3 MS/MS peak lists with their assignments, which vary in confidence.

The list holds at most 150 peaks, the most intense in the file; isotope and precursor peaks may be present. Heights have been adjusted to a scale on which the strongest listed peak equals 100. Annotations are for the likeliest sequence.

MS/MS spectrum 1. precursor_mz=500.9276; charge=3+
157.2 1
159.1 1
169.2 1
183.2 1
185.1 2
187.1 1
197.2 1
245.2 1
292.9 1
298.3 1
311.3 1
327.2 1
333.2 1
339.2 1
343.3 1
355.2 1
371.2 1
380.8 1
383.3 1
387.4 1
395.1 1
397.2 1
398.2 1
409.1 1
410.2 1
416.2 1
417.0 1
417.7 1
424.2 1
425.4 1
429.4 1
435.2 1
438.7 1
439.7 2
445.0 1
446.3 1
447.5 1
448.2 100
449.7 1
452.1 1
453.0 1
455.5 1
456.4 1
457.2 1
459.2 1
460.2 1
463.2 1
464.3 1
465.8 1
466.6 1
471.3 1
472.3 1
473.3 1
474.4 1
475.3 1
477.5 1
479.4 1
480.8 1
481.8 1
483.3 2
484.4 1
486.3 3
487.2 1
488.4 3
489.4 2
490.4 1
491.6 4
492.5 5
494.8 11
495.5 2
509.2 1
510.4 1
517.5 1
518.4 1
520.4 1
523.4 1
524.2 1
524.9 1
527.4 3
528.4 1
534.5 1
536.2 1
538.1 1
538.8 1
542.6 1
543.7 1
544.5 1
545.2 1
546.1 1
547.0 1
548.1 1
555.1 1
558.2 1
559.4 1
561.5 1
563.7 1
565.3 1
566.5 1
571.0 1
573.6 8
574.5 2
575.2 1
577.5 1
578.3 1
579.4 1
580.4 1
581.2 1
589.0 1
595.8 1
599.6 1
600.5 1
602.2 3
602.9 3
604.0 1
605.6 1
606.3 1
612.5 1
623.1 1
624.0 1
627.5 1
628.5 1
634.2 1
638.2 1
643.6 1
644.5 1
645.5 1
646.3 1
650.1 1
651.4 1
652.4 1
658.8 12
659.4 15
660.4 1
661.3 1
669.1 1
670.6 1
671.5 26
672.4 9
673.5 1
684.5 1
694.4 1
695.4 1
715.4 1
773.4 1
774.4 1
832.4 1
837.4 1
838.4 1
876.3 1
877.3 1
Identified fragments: y9++ at 573.6, y11++ +PV at 671.5, y11+++ at 448.2, p-H2O+++ at 494.8
Peptide: GTPVPLFHQNAYR with an M+1 precursor
Estimated confidence: moderate
Could also be: none found

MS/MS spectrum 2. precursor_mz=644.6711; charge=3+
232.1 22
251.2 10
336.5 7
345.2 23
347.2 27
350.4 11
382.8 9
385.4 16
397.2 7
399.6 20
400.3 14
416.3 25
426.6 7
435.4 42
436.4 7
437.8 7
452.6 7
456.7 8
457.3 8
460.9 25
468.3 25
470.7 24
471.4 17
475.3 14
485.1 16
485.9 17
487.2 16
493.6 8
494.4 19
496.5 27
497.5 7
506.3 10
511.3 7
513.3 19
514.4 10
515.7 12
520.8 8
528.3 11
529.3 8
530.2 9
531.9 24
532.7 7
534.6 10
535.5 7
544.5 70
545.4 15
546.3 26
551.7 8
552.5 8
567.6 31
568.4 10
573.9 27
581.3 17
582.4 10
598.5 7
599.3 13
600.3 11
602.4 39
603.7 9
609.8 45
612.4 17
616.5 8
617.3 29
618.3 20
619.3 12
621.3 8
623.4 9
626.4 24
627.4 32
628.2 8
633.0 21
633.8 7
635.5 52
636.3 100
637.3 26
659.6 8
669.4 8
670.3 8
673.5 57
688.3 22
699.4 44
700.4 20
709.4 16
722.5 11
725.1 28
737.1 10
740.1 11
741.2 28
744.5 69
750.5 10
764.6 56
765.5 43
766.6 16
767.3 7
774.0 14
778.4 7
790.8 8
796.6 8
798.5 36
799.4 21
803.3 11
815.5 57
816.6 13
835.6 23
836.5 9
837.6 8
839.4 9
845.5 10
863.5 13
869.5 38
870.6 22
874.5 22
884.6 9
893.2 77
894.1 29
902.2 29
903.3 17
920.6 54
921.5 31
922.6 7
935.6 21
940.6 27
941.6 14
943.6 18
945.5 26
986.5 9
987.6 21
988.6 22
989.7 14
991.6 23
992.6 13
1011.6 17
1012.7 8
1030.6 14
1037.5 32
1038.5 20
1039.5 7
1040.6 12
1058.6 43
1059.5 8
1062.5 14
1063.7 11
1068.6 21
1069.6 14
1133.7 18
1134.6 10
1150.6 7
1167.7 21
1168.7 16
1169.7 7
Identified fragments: y5 at 636.3, y6 +K at 764.6, y7 +V at 863.5, y8 +G at 920.6, y8++ at 460.9, y9 +A at 991.6, y9++ at 496.5, y10++ +A at 531.9, y11 +A at 1133.7, y11++ at 567.6, y14++ +QWV at 774.0, b4 at 513.3, b5 +W at 699.4, b5++ at 350.4, b6 +V at 798.5, b7 +A at 869.5, b7++ at 435.4, b8 +A at 940.6, b9 +A at 1011.6, b9++ at 506.3, b10 +G at 1068.6, b11 +V at 1167.7, b14++ +KPY at 778.4, b15++ +N at 835.6, b16++ +D at 893.2, y7-H2O at 845.5, b11-NH3 at 1150.6, y5 isotope at 637.3, b5 isotope at 700.4, b6 isotope at 799.4, b7 isotope at 870.6, y8 isotope at 921.5, b8 isotope at 941.6, y9 isotope at 992.6, b9 isotope at 1012.7, b10 isotope at 1069.6, y11 isotope at 1134.6, b11 isotope at 1168.7
Peptide: RVEQWVAAAGVKPYNDK with an M+1 precursor
Estimated confidence: very strong
Could also be: none found
Modifications: none
Matched intensity: 34%
Organism: Chlamydomonas reinhardtii

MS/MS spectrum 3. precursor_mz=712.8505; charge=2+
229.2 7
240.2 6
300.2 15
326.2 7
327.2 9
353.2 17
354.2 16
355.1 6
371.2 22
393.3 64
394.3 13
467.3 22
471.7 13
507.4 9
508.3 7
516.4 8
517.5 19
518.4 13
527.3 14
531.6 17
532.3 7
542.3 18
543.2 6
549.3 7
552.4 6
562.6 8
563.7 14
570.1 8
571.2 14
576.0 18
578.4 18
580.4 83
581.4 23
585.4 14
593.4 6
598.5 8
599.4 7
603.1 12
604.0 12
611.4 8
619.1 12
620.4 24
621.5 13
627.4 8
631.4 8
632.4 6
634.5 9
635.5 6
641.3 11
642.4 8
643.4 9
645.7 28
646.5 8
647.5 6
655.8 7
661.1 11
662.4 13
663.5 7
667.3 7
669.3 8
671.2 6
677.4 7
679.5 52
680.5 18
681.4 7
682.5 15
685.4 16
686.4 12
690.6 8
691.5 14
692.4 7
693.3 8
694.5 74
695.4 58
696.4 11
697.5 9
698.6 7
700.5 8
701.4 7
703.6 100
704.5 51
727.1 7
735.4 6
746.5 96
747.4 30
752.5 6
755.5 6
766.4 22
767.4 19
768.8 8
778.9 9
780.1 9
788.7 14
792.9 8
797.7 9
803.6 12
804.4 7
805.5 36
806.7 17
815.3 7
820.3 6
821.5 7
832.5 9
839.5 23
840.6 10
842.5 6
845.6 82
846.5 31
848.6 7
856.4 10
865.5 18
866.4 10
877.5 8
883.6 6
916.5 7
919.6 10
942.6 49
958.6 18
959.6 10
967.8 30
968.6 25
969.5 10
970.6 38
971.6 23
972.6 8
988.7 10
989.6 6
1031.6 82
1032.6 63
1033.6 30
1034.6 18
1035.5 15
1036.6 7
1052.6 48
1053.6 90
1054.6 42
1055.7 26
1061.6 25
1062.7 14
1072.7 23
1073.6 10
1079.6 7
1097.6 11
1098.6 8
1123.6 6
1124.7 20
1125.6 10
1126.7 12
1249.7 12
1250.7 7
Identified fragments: y3 +FAR at 393.3, y6 +MLD at 752.5, y7 +S at 839.5, y9 +EE at 1097.6, b3 +LGR at 327.2, b5 +EE at 585.4, b8 +SML at 916.5, b9 +D at 1031.6, b11 +FA at 1249.7, y2-NH3 at 229.2, y6-NH3 at 735.4, y7-H2O at 821.5, y9-H2O at 1079.6, p-H2O++ at 703.6, y3 isotope at 394.3, y7 isotope at 840.6, b9 isotope at 1032.6, y9 isotope at 1098.6, b11 isotope at 1250.7
Peptide: LGREESMLDFAR with an M+1 precursor
Estimated confidence: very strong
Could also be: none found
Modifications: none
Matched intensity: 17%
Organism: Chlamydomonas reinhardtii

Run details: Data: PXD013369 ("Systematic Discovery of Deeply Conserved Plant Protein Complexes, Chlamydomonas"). Sample species: Chlamydomonas reinhardtii. Conditions of this sample: run type: fraction series; strain: UTEX 2337 (cell wall-less); material: whole cells; extract: nuclear extract (CelLytic PN kit); method: size exclusion fractionation (BioSep-SEC-s4000), Orbitrap Fusion; fraction: 34. Proteins were subjected to digestion with trypsin. Expect fragment mass errors of up to 0.5 m/z.